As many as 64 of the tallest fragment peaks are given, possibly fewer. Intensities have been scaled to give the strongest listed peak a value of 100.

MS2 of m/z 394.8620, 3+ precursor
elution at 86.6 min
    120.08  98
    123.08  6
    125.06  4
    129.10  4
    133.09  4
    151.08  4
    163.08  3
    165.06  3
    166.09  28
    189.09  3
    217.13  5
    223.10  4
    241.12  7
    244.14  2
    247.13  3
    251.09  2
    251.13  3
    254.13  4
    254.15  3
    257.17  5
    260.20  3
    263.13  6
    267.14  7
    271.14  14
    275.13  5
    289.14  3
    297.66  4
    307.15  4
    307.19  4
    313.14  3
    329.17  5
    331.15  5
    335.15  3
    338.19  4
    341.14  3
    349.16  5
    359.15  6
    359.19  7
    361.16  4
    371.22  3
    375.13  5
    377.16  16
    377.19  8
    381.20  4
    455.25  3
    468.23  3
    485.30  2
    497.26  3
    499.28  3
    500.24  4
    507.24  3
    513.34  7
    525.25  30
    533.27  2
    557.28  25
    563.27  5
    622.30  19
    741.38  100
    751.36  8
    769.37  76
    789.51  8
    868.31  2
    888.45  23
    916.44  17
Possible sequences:
#1 SRHSGPFFTF	0.99
Modifications: none
Calculated mass: 1181.5618 Da
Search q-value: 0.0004
Measured neutral mass: 1181.564 Da
Stretches of unproven order: S1-R2
Fragment assignments: 166.09 is y1 | 267.14 is y2 | 244.14 is b2 | 381.20 is b3 | 468.23 is b4 | 525.25 is b5 | 263.13 is b5^2+ | 622.30 is b6 | 769.37 is b7 | 916.44 is b8 | 507.24 is b5-H2O | 254.13 is b5-H2O^2+ | 751.36 is b7-H2O | 500.24 is b9-H2O^2+ | 497.26 is a5 | 741.38 is a7 | 888.45 is a8 | 120.08 is imm(F)

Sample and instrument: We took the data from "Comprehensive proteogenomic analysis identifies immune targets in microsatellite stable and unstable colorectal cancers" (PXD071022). Sample organism: Homo sapiens. The sample: material: primary tumor tissue (colon); clinical group: colorectal adenocarcinoma; extract: HLA class I peptides (W6/32 immunoprecipitation). Enzyme field: none; sample not digested. Instrument | Orbitrap Ascend.